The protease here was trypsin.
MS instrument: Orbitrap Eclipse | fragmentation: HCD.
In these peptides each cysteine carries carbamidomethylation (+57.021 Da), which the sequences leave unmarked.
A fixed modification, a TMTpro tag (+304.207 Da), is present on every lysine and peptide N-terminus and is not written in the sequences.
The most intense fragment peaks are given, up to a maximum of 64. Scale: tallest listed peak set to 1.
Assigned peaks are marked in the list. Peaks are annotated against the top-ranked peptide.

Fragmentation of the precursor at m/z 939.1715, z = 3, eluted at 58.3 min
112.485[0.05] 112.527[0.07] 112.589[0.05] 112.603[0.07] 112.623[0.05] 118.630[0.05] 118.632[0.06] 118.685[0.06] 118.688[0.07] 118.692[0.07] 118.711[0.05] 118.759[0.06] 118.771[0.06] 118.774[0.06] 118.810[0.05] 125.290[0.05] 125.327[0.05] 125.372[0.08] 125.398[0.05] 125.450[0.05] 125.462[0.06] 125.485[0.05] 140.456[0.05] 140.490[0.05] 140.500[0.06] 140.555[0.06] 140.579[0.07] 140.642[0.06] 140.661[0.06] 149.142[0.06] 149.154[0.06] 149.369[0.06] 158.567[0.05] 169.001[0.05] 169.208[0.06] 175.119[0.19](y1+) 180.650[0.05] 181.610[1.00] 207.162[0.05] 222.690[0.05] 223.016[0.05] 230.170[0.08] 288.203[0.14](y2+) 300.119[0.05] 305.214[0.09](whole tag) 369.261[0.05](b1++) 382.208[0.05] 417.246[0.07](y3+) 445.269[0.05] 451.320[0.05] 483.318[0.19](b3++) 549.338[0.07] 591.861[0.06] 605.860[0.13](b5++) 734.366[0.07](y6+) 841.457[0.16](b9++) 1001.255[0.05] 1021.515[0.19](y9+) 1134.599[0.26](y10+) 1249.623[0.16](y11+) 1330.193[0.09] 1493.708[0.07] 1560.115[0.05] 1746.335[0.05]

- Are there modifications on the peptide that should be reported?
  Modifications to report: none.

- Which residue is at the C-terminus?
  R, arginine.

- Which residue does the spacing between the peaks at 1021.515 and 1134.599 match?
  The distance between the peaks is 113.084, which fits the residue mass of leucine or isoleucine (L/I), 113.084.

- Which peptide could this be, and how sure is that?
  KLDMNLNEDISSLSTEELR (0.99)